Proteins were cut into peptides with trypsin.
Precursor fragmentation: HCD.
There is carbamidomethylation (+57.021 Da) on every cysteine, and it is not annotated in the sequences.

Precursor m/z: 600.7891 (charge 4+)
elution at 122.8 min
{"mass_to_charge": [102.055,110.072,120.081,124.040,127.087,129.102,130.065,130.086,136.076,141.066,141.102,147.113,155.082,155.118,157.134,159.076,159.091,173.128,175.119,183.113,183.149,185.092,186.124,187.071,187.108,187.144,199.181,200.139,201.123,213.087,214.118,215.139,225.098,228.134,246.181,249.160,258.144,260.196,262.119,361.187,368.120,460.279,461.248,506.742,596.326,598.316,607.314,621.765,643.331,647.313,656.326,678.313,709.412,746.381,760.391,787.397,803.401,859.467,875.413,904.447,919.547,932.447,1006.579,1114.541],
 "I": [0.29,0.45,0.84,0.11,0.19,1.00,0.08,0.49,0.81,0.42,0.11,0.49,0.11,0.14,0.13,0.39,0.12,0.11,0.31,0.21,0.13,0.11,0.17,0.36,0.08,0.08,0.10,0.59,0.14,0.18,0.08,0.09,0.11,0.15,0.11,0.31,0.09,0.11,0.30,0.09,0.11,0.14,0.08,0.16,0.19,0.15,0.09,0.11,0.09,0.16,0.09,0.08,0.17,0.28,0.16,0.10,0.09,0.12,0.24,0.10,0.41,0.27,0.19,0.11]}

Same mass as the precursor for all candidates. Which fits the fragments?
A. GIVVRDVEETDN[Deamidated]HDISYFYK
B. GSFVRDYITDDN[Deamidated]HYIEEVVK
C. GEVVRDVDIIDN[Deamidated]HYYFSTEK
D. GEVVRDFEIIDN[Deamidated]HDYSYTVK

Pick D, GEVVRDFEIIDN[Deamidated]HDYSYTVK. Per candidate, the matched b and y ions number 2 for A, 3 for B, 3 for C and 11 for D.

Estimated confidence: 0.99
Fragment ions: 102.055 is imm(E) | 110.072 is imm(H) | 120.081 is imm(F) | 129.102 is y1-H2O | 130.086 is y1-NH3 | 136.076 is imm(Y) | 147.113 is y1 | 159.076 is a2 | 187.071 is b2 | 246.181 is y2 | 258.144 is a3 | 368.120 is internal DN[Deamidated]H | 506.742 is y8²⁺ | 621.765 is y10²⁺ | 656.326 is b6 | 678.313 is y11²⁺ | 760.391 is y6 | 803.401 is b7 | 875.413 is y7 | 904.447 is a8 | 932.447 is b8